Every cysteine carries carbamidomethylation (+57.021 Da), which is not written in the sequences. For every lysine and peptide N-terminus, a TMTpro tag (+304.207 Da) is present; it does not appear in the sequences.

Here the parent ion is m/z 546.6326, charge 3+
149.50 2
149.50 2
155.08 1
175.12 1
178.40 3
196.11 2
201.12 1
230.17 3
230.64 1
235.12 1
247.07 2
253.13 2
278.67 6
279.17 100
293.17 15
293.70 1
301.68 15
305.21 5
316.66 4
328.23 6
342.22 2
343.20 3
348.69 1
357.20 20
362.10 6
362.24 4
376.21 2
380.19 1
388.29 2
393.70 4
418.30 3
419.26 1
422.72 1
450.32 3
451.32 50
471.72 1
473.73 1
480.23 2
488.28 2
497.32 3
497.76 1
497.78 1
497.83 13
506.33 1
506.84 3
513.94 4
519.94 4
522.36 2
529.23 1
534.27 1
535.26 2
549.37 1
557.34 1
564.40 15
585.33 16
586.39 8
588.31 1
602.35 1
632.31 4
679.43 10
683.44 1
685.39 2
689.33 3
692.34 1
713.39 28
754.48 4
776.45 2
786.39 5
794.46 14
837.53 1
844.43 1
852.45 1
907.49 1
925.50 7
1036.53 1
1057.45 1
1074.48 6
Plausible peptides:
  GGS[Dehydrated]PQMDDIK - 90%
Monoisotopic mass: 1636.8740 Da; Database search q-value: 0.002; Measured neutral mass: 1636.876 Da
Peak labels:
| m/z | ion |
|---|---|
| 451.32 | y1 |
| 713.39 | b5 |
| 585.33 | b4 |
| 564.40 | y2 |
| 794.46 | y4 |
| 679.43 | y3 |
| 925.50 | y5 |
| 362.10 | internal MDD |
| 1074.48 | b8 |
| 305.21 | intact tag |
| 362.24 | b1 |
| 685.39 | a5 |
| 488.28 | b3 |
| 776.45 | y4-H2O |
| 1036.53 | y6-NH3 |
| 1057.45 | b8-NH3 |
| 419.26 | b2 |
| 844.43 | b6 |
| 907.49 | y5-H2O |
| 557.34 | a4 |

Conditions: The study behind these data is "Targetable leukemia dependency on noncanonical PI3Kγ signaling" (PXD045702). The sample was prepared from Homo sapiens. Experimental condition: extract: phosphopeptide enrichment (Fe-NTA). Proteins were proteolysed with trypsin. How were the spectra acquired? On Orbitrap Fusion Lumos, using HCD.